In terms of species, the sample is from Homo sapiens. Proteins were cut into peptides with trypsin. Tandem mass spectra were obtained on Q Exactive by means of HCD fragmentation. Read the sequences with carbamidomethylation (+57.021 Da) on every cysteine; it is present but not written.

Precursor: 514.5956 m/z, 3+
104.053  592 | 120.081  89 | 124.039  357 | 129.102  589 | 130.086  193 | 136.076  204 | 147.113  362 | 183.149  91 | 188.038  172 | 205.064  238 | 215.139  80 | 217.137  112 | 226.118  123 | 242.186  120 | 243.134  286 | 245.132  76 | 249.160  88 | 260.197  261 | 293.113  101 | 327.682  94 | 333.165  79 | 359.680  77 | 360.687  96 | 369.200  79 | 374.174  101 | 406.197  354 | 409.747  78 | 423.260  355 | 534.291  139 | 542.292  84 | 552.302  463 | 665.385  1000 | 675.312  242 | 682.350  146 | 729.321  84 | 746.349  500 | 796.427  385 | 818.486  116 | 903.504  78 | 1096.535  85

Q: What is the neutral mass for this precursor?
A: (m/z − 1.00728) × 3 = 1540.765 Da.

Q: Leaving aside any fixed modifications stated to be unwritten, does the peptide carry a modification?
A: Yes. Modification entry: oxidation on M2.

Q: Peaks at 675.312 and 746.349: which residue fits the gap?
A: The two peaks differ by 71.037; this matches alanine (A), residue mass 71.037.

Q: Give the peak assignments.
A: 147.113 y1 +K, 260.197 y2 +L, 423.260 y3 +Y, 552.302 y4 +E, 665.385 y5 +L, 796.427 y6 +M, 1096.535 y9 +DNA, 205.064 b2 +GM[+15.9949], 675.312 b6, 746.349 b7 +A, 129.102 y1-18, 130.086 y1-17, 242.186 y2-18, 534.291 y4-18, 682.350 b7-64, 729.321 b7-17, 215.139 LE-28 internal, 217.137 ML-28 internal, 243.134 LE internal, 245.132 ML internal, 293.113 EY internal, 374.174 MLE internal, 406.197 LEY internal, 104.053 imm(M), 136.076 imm(Y)

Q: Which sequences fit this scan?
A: GM[+15.9949]LKDNAMLEYLK
P(correct): 0.99

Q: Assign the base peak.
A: mz=665.385; ion=y5; description=the last 5 residues (LEYLK), charge 1+